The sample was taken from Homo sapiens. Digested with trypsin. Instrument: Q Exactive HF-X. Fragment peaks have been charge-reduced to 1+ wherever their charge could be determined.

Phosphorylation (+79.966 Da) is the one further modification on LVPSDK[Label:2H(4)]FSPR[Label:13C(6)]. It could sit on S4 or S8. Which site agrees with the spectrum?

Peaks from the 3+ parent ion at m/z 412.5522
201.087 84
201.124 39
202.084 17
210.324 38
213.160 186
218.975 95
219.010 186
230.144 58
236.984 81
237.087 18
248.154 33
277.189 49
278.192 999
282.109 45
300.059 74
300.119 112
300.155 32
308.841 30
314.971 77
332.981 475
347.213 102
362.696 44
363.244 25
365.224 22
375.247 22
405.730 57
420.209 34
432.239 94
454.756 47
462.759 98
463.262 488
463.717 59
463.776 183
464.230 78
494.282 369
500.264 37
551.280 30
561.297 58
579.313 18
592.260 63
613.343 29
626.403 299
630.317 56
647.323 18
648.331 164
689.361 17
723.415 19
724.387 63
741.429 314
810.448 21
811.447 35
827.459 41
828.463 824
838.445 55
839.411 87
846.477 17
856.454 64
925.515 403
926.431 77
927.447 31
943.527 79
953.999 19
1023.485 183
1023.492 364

With the modification at S8, the peptide reads LVPSDK[Label:2H(4)]FS[Phospho]PR[Label:13C(6)]. Modification at S8 explains y4 at 592.260, y5 at 724.387 and y6 at 839.411; modification at S4 does not.

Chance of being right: 99%
Matched peaks:
m/z 213.160: b2
m/z 248.154: internal-DK[Label:2H(4)]
m/z 278.192: y2
m/z 282.109: internal-PSD-H2O
m/z 300.119: internal-PSD
m/z 347.213: y3-H3PO4
m/z 362.696: y5²⁺
m/z 420.209: y6²⁺
m/z 432.239: internal-PSDK[Label:2H(4)]
m/z 463.262: y8-H3PO4²⁺
m/z 463.717: y7²⁺
m/z 494.282: y4-H3PO4
m/z 579.313: internal-PSDK[Label:2H(4)]F
m/z 592.260: y4
m/z 626.403: y5-H3PO4
m/z 724.387: y5
m/z 741.429: y6-H3PO4
m/z 828.463: y7-H3PO4
m/z 839.411: y6
m/z 925.515: y8-H3PO4
m/z 926.431: y7
m/z 1023.492: y8